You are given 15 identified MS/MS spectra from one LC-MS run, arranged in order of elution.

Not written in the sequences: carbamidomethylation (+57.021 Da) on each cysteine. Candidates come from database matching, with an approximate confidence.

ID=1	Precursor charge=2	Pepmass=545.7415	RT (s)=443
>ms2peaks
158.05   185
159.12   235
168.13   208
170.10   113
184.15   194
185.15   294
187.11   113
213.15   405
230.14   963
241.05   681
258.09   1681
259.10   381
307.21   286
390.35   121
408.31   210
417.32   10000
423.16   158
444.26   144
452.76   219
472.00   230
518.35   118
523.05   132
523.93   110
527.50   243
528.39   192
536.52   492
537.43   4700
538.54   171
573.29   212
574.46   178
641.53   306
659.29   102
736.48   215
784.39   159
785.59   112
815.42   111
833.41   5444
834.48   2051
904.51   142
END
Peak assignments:
| m/z | ion |
|---|---|
| 230.14 | a2 |
| 258.09 | b2 |
| 307.21 | y2 |
| 408.31 | y6-H2O++ |
| 417.32 | y6++ |
| 444.26 | y3 |
| 452.76 | y7++ |
| 573.29 | y4 |
| 736.48 | y5 |
| 784.39 | b6 |
| 833.41 | y6 |
| 834.48 | y6 isotope |
Peptide: WAPYEHCK (0.99)
Theoretical neutral mass: 1089.4702 Da

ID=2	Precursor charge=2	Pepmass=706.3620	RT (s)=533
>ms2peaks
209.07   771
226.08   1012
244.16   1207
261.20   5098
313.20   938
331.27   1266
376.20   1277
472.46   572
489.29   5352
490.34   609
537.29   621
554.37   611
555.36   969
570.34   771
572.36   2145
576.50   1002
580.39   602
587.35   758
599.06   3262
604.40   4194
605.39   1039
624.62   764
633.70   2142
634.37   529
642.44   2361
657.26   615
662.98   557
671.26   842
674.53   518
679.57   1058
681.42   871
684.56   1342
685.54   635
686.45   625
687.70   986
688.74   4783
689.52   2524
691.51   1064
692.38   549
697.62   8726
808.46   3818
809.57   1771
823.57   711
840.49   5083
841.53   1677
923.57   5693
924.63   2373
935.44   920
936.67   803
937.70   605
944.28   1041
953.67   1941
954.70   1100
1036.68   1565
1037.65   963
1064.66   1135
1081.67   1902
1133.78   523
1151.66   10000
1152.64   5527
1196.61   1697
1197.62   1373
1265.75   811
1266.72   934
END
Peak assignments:
| m/z | ion |
|---|---|
| 244.16 | y2-NH3 |
| 261.20 | y2 |
| 313.20 | b3-H2O |
| 331.27 | b3 |
| 376.20 | y3 |
| 489.29 | y4 |
| 490.34 | y4 isotope |
| 554.37 | b5-H2O |
| 555.36 | b5-NH3 |
| 572.36 | b5 |
| 576.50 | b10++ |
| 587.35 | y5-NH3 |
| 599.06 | y10++ |
| 604.40 | y5 |
| 605.39 | y5 isotope |
| 662.98 | y11++ |
| 681.42 | a6 |
| 691.51 | b6-H2O |
| 697.62 | p-H2O++ |
| 808.46 | b7 |
| 809.57 | b7 isotope |
| 823.57 | y7-NH3 |
| 840.49 | y7 |
| 841.53 | y7 isotope |
| 923.57 | b8 |
| 924.63 | b8 isotope |
| 953.67 | y8 |
| 954.70 | y8 isotope |
| 1036.68 | b9 |
| 1037.65 | b9 isotope |
| 1064.66 | y9-NH3 |
| 1081.67 | y9 |
| 1151.66 | b10 |
| 1152.64 | b10 isotope |
| 1196.61 | y10 |
| 1197.62 | y10 isotope |
| 1265.75 | b11 |
Peptide: SKDQLHVDLDNK (0.99)
Theoretical neutral mass: 1410.7103 Da

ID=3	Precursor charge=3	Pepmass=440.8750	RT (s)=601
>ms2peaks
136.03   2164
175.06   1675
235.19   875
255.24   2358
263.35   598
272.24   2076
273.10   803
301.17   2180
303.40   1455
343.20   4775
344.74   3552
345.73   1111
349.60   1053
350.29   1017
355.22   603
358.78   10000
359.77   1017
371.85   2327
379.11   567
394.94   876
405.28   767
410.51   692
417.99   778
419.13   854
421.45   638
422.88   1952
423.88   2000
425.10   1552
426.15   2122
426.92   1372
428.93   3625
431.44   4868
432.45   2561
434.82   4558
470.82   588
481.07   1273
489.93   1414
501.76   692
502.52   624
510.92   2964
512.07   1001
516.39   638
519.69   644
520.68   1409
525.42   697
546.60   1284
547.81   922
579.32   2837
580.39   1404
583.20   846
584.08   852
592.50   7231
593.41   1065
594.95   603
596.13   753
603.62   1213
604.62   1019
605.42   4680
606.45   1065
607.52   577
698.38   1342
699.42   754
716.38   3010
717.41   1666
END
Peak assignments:
| m/z | ion |
|---|---|
| 136.03 | imm(Y) |
| 175.06 | y1 |
| 255.24 | y2-NH3 |
| 272.24 | y2 |
| 301.17 | b2 |
| 303.40 | y5++ |
| 343.20 | y3 |
| 358.78 | b5++ |
| 371.85 | y6++ |
| 431.44 | b6-H2O++ |
| 489.93 | b7++ |
| 501.76 | y8-H2O++ |
| 510.92 | y8++ |
| 516.39 | b8-H2O++ |
| 525.42 | b8++ |
| 579.32 | b4 |
| 580.39 | b4 isotope |
| 592.50 | y9++ |
| 605.42 | y5 |
| 606.45 | y5 isotope |
| 716.38 | b5 |
| 717.41 | b5 isotope |
Peptide: HYYDHYVAPR (0.99)
Theoretical neutral mass: 1319.6047 Da

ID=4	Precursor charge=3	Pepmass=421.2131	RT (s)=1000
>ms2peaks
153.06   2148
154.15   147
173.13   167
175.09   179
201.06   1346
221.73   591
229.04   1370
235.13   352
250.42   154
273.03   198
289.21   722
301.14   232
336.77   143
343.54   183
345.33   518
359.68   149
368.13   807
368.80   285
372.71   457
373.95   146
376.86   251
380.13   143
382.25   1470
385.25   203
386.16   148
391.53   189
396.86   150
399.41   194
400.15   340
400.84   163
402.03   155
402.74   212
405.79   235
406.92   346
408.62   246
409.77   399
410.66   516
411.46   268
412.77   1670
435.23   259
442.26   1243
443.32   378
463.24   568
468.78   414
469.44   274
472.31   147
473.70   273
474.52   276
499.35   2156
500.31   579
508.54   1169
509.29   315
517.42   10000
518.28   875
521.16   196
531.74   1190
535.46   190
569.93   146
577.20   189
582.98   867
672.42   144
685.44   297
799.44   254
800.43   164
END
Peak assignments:
| m/z | ion |
|---|---|
| 201.06 | a2 |
| 221.73 | y4++ |
| 229.04 | b2 |
| 289.21 | b5++ |
| 345.33 | y3 |
| 382.25 | b6++ |
| 400.15 | y7++ |
| 410.66 | b7++ |
| 435.23 | a4 |
| 442.26 | y4 |
| 443.32 | y4 isotope |
| 463.24 | b4 |
| 468.78 | y8++ |
| 499.35 | y5 |
| 500.31 | y5 isotope |
| 517.42 | y9++ |
| 582.98 | y10++ |
| 685.44 | y6 |
| 799.44 | y7 |
| 800.43 | y7 isotope |
Peptide: PMPHNWGPAVR (0.90); alternatively GGNRGNFRGGNR (0.05)
Different peptides fit this precursor.
Theoretical neutral mass: 1260.6186 Da

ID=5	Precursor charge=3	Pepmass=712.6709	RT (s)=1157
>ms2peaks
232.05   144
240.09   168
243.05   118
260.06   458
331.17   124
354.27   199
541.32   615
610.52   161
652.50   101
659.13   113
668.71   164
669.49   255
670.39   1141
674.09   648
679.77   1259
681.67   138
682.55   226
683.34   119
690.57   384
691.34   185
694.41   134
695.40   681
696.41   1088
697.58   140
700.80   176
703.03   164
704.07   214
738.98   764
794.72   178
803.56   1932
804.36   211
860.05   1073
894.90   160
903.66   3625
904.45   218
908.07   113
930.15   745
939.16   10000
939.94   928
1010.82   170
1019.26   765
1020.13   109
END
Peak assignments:
| m/z | ion |
|---|---|
| 260.06 | b2 |
| 679.77 | y17+++ |
| 738.98 | y12++ |
| 803.56 | y13++ |
| 860.05 | y14++ |
| 903.66 | y15++ or y7 |
| 930.15 | y16-H2O++ |
| 939.16 | y16++ |
| 1019.26 | y17++ |
Peptide: VCASLEEQTSQLNSREER (0.99)
Theoretical neutral mass: 2134.9913 Da

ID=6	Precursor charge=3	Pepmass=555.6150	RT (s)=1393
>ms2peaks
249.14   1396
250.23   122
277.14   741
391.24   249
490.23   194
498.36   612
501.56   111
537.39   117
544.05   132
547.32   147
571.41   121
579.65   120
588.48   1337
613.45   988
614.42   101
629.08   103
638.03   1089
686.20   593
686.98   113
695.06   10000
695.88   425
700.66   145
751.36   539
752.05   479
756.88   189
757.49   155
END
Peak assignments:
| m/z | ion |
|---|---|
| 249.14 | a2 |
| 277.14 | b2 |
| 391.24 | b3 |
| 588.48 | y10++ |
| 638.03 | y11++ |
| 695.06 | y12++ |
Peptide: YLNVCTETLHSTVK (0.90)
Theoretical neutral mass: 1663.8240 Da

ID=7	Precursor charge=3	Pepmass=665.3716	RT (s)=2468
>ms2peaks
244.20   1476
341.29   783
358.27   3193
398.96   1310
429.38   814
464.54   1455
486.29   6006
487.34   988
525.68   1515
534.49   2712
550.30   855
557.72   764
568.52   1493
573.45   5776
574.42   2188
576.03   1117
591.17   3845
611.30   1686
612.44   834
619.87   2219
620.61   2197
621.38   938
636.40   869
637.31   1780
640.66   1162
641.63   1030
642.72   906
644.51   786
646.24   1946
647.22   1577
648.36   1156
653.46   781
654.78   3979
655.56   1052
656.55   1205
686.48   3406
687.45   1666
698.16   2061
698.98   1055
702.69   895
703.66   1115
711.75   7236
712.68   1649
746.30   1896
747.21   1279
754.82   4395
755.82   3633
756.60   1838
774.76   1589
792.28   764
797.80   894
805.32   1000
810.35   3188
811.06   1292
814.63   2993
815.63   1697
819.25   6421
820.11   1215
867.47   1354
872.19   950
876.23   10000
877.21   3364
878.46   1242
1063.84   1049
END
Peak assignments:
| m/z | ion |
|---|---|
| 244.20 | y2 |
| 341.29 | y3-NH3 |
| 358.27 | y3 |
| 429.38 | y4 |
| 464.54 | y9++ |
| 486.29 | y5 |
| 487.34 | y5 isotope |
| 534.49 | b10++ |
| 573.45 | y6 |
| 574.42 | y6 isotope |
| 591.17 | b11++ |
| 619.87 | y12++ |
| 686.48 | y7 |
| 687.45 | y7 isotope |
| 702.69 | b13-H2O++ |
| 711.75 | b13++ |
| 774.76 | b15-H2O++ |
| 814.63 | y8 |
| 815.63 | y8 isotope |
| 819.25 | b16++ |
| 876.23 | b17++ |
Peptide: TRLNALSPDVLQLSGANPK (0.99)
Theoretical neutral mass: 1993.0956 Da

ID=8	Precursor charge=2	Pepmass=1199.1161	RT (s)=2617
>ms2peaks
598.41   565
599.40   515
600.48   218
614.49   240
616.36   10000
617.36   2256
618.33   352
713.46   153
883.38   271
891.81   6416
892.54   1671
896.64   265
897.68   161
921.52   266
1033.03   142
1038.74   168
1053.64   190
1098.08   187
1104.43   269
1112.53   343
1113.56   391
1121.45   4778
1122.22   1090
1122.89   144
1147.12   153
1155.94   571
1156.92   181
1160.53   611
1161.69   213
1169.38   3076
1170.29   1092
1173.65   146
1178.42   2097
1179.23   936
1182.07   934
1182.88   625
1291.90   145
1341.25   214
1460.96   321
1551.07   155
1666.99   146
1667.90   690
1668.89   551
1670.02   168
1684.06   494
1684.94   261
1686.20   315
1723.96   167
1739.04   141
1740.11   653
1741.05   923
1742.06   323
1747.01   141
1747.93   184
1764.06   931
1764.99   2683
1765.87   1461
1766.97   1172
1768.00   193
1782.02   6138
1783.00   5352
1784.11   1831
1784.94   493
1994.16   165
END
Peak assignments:
| m/z | ion |
|---|---|
| 598.41 | y5-H2O |
| 614.49 | b4 |
| 616.36 | y5 |
| 617.36 | y5 isotope |
| 891.81 | b15++ |
| 892.54 | y16++ |
| 921.52 | b7-NH3 |
| 1160.53 | y10-H2O |
| 1178.42 | y10 |
| 1179.23 | y10 isotope |
| 1666.99 | b14 |
| 1764.06 | b15-H2O |
| 1764.99 | b15-NH3 |
| 1765.87 | b15-NH3 isotope |
| 1782.02 | b15 |
| 1783.00 | b15 isotope |
Peptide: FYFRPARPALAYNVDPNVMR (0.90)
Theoretical neutral mass: 2396.2212 Da

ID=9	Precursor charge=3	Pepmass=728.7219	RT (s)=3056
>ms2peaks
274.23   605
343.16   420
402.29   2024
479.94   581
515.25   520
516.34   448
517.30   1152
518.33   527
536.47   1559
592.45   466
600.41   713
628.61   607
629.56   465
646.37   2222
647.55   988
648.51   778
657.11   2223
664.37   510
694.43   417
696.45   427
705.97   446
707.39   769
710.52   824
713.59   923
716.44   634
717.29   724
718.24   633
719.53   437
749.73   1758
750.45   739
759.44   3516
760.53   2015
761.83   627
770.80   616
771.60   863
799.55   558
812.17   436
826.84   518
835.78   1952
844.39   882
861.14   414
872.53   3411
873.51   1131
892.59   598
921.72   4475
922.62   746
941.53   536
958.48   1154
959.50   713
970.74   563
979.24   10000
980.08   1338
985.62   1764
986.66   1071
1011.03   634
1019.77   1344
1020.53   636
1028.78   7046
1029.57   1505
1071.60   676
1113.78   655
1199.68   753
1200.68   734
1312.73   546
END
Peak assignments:
| m/z | ion |
|---|---|
| 343.16 | b3 |
| 402.29 | y3 |
| 479.94 | b9++ |
| 515.25 | b5 |
| 517.30 | y4 |
| 518.33 | y4 isotope |
| 536.47 | b10++ |
| 600.41 | b11++ |
| 646.37 | y5 |
| 647.55 | y5 isotope |
| 657.11 | b12++ |
| 713.59 | b13++ |
| 759.44 | y6 |
| 760.53 | y6 isotope |
| 835.78 | y14++ |
| 844.39 | b8 |
| 872.53 | y7 |
| 873.51 | y7 isotope |
| 921.72 | y16++ |
| 941.53 | b17++ |
| 958.48 | b9 |
| 959.50 | b9 isotope |
| 979.24 | y17++ |
| 985.62 | y8 |
| 986.66 | y8 isotope |
| 1019.77 | b18++ or y18-H2O++ |
| 1028.78 | y18++ |
| 1071.60 | b10 |
| 1113.78 | y9 |
| 1199.68 | b11 |
| 1312.73 | b12 |
Peptide: KVDGDEAENLQLLLEDVRK (0.99)
Theoretical neutral mass: 2183.1434 Da

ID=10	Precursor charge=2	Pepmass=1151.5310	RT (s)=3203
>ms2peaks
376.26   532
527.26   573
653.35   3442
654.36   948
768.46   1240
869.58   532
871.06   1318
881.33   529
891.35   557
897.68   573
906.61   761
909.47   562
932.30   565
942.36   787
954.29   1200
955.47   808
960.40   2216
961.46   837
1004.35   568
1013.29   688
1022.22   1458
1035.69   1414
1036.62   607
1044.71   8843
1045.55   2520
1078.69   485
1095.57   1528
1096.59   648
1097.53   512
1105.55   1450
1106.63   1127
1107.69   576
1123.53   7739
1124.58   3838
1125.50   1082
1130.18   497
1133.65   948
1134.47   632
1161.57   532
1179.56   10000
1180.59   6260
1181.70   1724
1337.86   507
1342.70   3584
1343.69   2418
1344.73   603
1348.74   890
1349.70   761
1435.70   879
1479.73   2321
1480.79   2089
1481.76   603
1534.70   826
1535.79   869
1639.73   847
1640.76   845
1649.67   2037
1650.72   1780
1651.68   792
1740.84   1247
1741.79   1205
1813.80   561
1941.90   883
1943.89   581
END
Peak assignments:
| m/z | ion |
|---|---|
| 653.35 | y5 |
| 654.36 | y5 isotope |
| 768.46 | y6 |
| 871.06 | y13++ |
| 942.36 | b8-H2O |
| 954.29 | y7 |
| 955.47 | y7 isotope |
| 960.40 | b8 |
| 961.46 | b8 isotope |
| 1022.22 | b16++ |
| 1035.69 | y16-H2O++ |
| 1044.71 | y16++ |
| 1078.69 | b17++ |
| 1105.55 | b9-H2O |
| 1106.63 | b9-H2O isotope |
| 1123.53 | b9 |
| 1124.58 | b9 isotope |
| 1161.57 | y9-H2O |
| 1179.56 | y9 |
| 1180.59 | y9 isotope |
| 1342.70 | y10 |
| 1343.69 | y10 isotope |
| 1348.74 | b11 |
| 1349.70 | b11 isotope |
| 1479.73 | y11 |
| 1480.79 | y11 isotope |
| 1534.70 | b12 |
| 1535.79 | b12 isotope |
| 1639.73 | y12 |
| 1640.76 | y12 isotope |
| 1649.67 | b13 |
| 1650.72 | b13 isotope |
| 1740.84 | y13 |
| 1741.79 | y13 isotope |
| 1941.90 | b15 |
Peptide: VDSFLTCHYPQWDYETIK (0.99)
Theoretical neutral mass: 2301.0412 Da

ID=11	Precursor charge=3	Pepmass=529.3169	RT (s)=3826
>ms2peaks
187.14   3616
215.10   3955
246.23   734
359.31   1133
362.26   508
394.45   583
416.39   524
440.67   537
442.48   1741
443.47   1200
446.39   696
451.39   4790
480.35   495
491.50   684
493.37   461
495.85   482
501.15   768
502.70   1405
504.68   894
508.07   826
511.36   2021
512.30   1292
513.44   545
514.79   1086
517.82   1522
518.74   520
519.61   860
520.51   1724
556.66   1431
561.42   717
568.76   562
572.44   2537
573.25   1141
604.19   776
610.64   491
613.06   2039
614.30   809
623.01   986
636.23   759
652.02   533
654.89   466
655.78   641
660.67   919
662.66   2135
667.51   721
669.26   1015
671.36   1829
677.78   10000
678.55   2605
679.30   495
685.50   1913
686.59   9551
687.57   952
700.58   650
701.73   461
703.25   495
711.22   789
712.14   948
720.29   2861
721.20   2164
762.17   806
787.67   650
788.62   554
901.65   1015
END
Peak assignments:
| m/z | ion |
|---|---|
| 187.14 | a2 |
| 215.10 | b2 |
| 246.23 | y2 |
| 359.31 | y3 |
| 362.26 | b3 |
| 394.45 | y7++ |
| 451.39 | y8++ |
| 508.07 | y9++ |
| 572.44 | b5 |
| 573.25 | b5 isotope |
| 613.06 | y11++ |
| 667.51 | b6-H2O |
| 671.36 | b12++ |
| 685.50 | b6 |
| 686.59 | y12++ |
| 700.58 | y6 |
| 787.67 | y7 |
| 901.65 | y8 |
Peptide: TIFPLINSNNLLVK (0.99)
Theoretical neutral mass: 1584.9239 Da

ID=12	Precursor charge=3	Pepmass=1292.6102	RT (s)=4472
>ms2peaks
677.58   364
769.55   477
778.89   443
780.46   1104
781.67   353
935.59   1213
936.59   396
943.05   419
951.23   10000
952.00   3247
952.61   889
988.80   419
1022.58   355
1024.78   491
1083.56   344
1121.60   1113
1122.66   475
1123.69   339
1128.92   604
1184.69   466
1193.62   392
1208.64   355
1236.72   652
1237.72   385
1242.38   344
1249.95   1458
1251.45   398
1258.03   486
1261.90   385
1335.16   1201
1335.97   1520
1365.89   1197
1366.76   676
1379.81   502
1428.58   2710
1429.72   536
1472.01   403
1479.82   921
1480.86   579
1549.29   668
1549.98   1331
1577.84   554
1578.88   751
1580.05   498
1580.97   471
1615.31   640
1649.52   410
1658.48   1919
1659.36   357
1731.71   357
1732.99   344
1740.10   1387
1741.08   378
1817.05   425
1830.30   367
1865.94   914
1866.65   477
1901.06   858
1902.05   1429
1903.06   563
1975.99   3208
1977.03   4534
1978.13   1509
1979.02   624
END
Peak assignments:
| m/z | ion |
|---|---|
| 780.46 | b7 |
| 935.59 | y10 |
| 936.59 | y10 isotope |
| 951.23 | y19++ |
| 952.61 | y27+++ |
| 1022.58 | b9 |
| 1024.78 | y20++ |
| 1121.60 | y12 |
| 1122.66 | y12 isotope |
| 1128.92 | y22++ |
| 1208.64 | b10 |
| 1236.72 | y13 |
| 1237.72 | y13 isotope |
| 1249.95 | y24++ |
| 1365.89 | y14 |
| 1366.76 | y14 isotope |
| 1577.84 | y16 |
| 1901.06 | y19 |
| 1975.99 | b17 |
| 1977.03 | b17 isotope |
Peptide: AEVVYSMNQWGLLEHAFPPEVIEDGEGCSTGGAVVK (0.90)
Theoretical neutral mass: 3874.8182 Da

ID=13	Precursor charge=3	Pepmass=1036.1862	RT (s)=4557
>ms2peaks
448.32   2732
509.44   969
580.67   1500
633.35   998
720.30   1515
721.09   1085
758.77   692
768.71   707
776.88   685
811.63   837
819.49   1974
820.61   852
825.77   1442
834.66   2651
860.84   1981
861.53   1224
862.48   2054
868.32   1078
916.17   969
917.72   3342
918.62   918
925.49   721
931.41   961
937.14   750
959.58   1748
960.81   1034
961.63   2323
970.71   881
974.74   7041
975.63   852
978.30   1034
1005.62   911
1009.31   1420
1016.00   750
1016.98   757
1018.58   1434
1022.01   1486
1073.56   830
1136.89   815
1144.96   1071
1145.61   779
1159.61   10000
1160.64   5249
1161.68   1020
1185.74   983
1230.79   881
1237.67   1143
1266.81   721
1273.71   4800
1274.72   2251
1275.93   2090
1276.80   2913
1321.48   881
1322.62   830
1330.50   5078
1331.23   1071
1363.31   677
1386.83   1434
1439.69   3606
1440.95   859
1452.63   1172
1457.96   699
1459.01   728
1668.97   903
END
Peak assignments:
| m/z | ion |
|---|---|
| 448.32 | y4 |
| 580.67 | y10++ |
| 633.35 | y6 |
| 819.49 | y7 |
| 820.61 | y7 isotope |
| 825.77 | b16++ |
| 834.66 | y15++ |
| 862.48 | b9 |
| 916.17 | y16++ |
| 917.72 | b18++ |
| 961.63 | b10 |
| 974.74 | b19++ |
| 1005.62 | y8 |
| 1073.56 | y19++ |
| 1144.96 | b22++ |
| 1159.61 | y10 |
| 1160.64 | y10 isotope |
| 1237.67 | b23++ |
| 1273.71 | y11 |
| 1274.72 | y11 isotope |
| 1276.80 | b13 |
| 1321.48 | b25-H2O++ |
| 1330.50 | b25++ |
| 1363.31 | y25++ |
| 1386.83 | y12 |
| 1439.69 | b14 |
| 1452.63 | b27++ |
| 1457.96 | y13 |
| 1459.01 | y13 isotope |
Peptide: VPGQHGDGNVPAFYPIAINPGWWGQPFGK (0.99)
Theoretical neutral mass: 3105.5250 Da

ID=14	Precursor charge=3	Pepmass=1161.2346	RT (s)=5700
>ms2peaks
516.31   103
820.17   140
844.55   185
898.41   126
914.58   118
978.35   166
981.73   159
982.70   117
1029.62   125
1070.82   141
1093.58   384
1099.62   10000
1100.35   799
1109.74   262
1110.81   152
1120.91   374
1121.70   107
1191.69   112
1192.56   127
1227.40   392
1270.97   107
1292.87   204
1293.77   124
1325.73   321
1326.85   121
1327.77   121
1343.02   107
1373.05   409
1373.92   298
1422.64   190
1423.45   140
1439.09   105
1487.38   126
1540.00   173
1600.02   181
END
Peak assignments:
| m/z | ion |
|---|---|
| 1099.62 | y32+++ |
| 1100.35 | b10 |
| 1109.74 | y11 |
| 1110.81 | y11 isotope |
| 1120.91 | y22++ |
| 1227.40 | y25++ |
| 1292.87 | y26++ |
| 1373.05 | y27++ |
Peptide: GEPPEEVCMAAATALCGVVTLSEGAHSAAVLLDR (0.90)
Theoretical neutral mass: 3480.6687 Da

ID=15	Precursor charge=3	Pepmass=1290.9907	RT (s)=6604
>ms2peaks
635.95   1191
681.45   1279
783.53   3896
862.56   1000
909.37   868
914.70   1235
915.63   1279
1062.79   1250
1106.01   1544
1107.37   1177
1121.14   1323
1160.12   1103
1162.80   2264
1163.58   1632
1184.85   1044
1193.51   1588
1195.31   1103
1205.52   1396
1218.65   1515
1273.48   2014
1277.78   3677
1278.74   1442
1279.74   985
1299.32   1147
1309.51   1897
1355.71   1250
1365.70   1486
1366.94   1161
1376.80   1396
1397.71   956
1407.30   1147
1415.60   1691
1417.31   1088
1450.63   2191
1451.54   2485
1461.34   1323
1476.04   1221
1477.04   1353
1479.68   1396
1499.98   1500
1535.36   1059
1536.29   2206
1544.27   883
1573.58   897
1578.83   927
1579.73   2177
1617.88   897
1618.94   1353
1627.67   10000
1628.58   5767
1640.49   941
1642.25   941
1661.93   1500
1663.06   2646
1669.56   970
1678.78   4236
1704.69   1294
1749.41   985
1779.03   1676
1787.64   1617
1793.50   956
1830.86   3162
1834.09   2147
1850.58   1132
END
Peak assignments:
| m/z | ion |
|---|---|
| 783.53 | y6 |
| 914.70 | y7 |
| 1106.01 | b22++ |
| 1162.80 | y9 |
| 1193.51 | y21++ |
| 1273.48 | y22++ |
| 1277.78 | y10 |
| 1278.74 | y10 isotope |
| 1376.80 | y11 |
| 1450.63 | y26++ |
| 1476.04 | y12 |
| 1477.04 | y12 isotope |
| 1479.68 | b29++ |
| 1499.98 | y27++ |
| 1535.36 | y28++ |
| 1578.83 | y29++ |
| 1627.67 | y30++ |
| 1661.93 | y14 |
| 1834.09 | y16 |
Peptide: VLSGCTPSAVAVLACSLTHLGDGEVVDTFMPWVLLR (0.90)
Theoretical neutral mass: 3869.9518 Da

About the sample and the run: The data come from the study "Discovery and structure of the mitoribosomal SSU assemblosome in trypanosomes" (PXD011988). The sample under study is from Trypanosoma brucei brucei TREU927. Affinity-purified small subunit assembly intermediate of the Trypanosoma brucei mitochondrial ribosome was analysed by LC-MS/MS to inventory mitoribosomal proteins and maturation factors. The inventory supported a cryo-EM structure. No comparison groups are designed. Conditions of this sample: strain: TREU927; material: affinity-purified mitoribosomal small subunit assembly intermediate. Proteolysis: trypsin. MS/MS acquired on LTQ Orbitrap Elite. Low-resolution MS/MS; allow 0.5 m/z on fragment masses.